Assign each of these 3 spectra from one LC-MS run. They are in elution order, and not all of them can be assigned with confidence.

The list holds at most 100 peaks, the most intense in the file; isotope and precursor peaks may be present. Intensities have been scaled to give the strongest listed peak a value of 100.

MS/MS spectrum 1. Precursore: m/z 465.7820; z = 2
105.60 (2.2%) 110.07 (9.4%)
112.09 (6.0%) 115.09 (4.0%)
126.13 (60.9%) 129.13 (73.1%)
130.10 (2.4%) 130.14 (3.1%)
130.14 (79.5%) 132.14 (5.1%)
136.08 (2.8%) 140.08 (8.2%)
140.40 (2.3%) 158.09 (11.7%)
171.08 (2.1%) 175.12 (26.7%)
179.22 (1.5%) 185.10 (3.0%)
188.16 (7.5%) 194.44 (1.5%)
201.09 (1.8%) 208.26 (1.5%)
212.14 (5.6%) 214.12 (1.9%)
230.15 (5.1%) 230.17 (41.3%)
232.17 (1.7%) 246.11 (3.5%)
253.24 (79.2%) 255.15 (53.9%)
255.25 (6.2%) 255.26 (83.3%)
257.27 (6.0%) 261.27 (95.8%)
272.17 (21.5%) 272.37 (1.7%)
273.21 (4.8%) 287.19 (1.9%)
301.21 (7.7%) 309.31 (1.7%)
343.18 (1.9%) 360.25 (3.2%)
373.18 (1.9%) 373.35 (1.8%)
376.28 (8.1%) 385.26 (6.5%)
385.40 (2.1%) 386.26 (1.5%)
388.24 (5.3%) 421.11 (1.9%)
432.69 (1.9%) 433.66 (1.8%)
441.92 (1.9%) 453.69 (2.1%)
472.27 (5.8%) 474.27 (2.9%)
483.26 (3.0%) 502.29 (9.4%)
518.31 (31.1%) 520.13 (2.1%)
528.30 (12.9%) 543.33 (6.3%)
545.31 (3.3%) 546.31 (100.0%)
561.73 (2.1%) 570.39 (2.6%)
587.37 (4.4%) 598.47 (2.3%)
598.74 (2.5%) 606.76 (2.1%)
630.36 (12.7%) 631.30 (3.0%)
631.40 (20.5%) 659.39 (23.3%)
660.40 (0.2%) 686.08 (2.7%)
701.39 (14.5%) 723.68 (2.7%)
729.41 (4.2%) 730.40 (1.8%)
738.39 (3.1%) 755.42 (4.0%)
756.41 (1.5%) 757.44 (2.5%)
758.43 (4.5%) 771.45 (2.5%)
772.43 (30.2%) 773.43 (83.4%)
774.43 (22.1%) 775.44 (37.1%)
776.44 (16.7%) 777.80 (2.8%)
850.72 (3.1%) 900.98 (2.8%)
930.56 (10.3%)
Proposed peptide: no reliable match

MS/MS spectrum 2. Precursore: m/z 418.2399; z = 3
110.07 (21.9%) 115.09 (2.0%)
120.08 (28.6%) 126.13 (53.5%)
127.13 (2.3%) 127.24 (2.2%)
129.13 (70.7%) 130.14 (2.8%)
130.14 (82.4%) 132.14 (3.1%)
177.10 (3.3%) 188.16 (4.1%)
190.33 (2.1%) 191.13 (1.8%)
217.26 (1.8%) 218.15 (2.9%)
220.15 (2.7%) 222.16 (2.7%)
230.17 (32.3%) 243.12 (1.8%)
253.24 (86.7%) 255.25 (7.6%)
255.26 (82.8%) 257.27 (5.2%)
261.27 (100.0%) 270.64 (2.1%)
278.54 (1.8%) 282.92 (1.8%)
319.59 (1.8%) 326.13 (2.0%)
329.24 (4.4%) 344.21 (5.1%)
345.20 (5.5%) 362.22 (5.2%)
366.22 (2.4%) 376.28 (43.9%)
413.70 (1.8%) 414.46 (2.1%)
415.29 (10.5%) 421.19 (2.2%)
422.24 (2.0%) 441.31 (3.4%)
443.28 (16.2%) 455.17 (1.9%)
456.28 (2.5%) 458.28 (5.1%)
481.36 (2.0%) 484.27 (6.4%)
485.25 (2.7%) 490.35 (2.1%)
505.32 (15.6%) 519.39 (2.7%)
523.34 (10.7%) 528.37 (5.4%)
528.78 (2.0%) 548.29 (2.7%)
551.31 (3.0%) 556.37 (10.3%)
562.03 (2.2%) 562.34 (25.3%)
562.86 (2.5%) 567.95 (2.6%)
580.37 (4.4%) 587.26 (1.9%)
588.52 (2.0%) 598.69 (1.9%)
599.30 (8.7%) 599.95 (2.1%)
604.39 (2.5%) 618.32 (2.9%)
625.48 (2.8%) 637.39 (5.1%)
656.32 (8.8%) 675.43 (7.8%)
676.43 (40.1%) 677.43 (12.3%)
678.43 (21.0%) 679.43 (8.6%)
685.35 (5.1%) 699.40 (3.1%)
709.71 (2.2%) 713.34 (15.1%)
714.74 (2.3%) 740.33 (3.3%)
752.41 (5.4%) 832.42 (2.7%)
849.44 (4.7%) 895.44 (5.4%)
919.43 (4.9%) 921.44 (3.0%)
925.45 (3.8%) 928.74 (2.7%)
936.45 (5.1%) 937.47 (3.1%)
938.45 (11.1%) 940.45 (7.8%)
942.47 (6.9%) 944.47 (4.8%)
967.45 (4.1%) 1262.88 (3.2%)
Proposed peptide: [TMT6plex]-DRDGGFK[TMT6plex], fairly high, 95%
Modified residues: a TMT 6/10/11-plex tag on the N-terminus and a TMT 6/10/11-plex tag on K7 | Matched intensity: 36% | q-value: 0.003 | Order not shown by the fragments: none
Identified fragments:
376.28  y1
523.34  y2
580.37  y3
637.39  y4
752.41  y5
345.20  b1
484.27  b2-NH3
599.30  b3-NH3
656.32  b4-NH3
713.34  b5-NH3
120.08  Imm-F
230.17  tag ion
126.13  reporter
127.13  reporter
129.13  reporter
130.14  reporter
130.14  reporter

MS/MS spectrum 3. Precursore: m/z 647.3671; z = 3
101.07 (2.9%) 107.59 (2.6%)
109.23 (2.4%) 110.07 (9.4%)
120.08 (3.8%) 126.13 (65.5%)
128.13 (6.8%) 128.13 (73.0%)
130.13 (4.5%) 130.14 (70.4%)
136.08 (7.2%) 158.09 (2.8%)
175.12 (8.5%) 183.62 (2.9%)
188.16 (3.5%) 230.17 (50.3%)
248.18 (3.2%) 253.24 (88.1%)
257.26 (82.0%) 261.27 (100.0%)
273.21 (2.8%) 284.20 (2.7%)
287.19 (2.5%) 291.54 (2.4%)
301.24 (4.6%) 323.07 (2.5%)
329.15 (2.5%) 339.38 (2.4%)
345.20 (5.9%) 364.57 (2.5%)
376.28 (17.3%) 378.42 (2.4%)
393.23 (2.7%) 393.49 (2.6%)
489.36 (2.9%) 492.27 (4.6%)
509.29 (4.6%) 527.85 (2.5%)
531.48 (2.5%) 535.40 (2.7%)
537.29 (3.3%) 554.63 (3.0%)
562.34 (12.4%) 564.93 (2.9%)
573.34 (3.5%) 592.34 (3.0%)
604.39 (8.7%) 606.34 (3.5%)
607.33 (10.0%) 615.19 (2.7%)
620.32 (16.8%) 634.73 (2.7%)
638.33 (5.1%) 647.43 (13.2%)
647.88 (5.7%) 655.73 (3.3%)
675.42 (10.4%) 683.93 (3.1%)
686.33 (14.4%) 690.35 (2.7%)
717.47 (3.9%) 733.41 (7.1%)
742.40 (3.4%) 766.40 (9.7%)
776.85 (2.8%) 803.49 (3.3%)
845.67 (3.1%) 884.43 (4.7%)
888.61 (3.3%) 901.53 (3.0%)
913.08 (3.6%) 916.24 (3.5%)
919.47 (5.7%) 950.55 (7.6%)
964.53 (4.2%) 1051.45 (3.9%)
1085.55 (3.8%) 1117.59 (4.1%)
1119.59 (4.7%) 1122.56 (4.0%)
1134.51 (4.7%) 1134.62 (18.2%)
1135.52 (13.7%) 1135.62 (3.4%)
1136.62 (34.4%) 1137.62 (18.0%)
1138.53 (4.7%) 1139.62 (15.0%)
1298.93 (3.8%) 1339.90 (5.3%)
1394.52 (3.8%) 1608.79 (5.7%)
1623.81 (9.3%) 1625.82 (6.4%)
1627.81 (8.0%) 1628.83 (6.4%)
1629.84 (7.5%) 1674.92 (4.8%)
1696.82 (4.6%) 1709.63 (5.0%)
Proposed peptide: [TMT6plex]-GSYTQVSDRLDLK[TMT6plex], fairly high, 90%
Modified residues: a TMT 6/10/11-plex tag on the N-terminus and a TMT 6/10/11-plex tag on K13 | Matched intensity: 33% | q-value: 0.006 | Order not shown by the fragments: S2-Y3, V6-R9
Identified fragments:
376.28  y1
489.36  y2
604.39  y3
717.47  y4
287.19  b1
537.29  b3
638.33  b4
766.40  b5
620.32  b4-H2O
509.29  a3
101.07  Imm-Q
136.08  Imm-Y
230.17  tag ion
126.13  reporter
128.13  reporter
128.13  reporter
130.13  reporter
130.14  reporter

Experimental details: Organism(s): Mytilus galloprovincialis. The sample: run type: fraction series; material: gills; mixed conditions: control, solvent control (acetone) and TDCPP 10 µg/L at 7 and 28 days; extract: high pH reversed-phase peptide fraction; fraction: fraction 4. Digestion enzyme: trypsin. Data were collected on LTQ Orbitrap Elite.